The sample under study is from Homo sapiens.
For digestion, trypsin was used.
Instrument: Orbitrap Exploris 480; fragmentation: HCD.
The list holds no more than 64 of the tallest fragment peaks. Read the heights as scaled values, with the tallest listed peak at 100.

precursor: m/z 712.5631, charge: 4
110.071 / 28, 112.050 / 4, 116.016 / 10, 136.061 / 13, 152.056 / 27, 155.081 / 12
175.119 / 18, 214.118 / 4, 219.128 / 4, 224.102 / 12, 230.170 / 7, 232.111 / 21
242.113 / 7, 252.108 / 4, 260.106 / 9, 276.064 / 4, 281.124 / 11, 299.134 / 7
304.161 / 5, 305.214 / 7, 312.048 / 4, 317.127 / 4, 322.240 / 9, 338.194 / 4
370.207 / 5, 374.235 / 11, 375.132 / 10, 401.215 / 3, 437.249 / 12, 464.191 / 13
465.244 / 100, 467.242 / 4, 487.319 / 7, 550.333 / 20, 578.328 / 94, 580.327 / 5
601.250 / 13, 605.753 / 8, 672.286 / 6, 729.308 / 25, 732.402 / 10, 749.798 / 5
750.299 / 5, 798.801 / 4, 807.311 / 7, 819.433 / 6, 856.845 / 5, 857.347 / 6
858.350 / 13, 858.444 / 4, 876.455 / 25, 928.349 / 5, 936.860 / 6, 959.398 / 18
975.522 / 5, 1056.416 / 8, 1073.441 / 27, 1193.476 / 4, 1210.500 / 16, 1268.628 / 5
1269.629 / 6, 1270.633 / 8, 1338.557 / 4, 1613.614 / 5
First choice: (tmtpro)-C(cam)LPGSGVC(cam)VDC(cam)QHNTEGAHC(cam)ER (prob. 99%)
Mods: a TMTpro tag on the N-terminus, carbamidomethylation on C1, carbamidomethylation on C8, carbamidomethylation on C11 and carbamidomethylation on C20
Explained intensity: 81%
Protein: Laminin subunit alpha-5 (LAMA5, O15230)
Position in protein: 1873-1894
Organism: Homo sapiens
Neutral mass: 2846.223 Da
Order not fixed by the main ion series: P3-G4
Assigned peaks:
175.119 → y1
304.161 → y2
464.191 → y3
601.250 → y4
672.286 → y5
729.308 → y6
858.350 → y7
959.398 → y8
1073.441 → y9
1210.500 → y10
605.753 → y10^2
1338.557 → y11
749.798 → y12^2
1613.614 → y13
807.311 → y13^2
856.845 → y14^2
936.860 → y15^2
465.244 → b1
578.328 → b2
732.402 → b4
819.433 → b5
876.455 → b6
975.522 → b7
1056.416 → y9-17
1193.476 → y10-17
798.801 → y13-17^2
928.349 → y15-17^2
858.444 → b6-18
437.249 → a1
550.333 → a2
155.081 → internal PG
224.102 → internal PGS-18
232.111 → internal VC(cam)-28
242.113 → internal PGS
252.108 → internal HN
260.106 → internal VC(cam)
276.064 → internal DC(cam)
299.134 → internal PGSG
317.127 → internal GVC(cam)
375.132 → internal C(cam)VD
110.071 → H immonium
305.214 → cleaved tag
750.299 → y12^2 M+1
857.347 → y14^2 M+1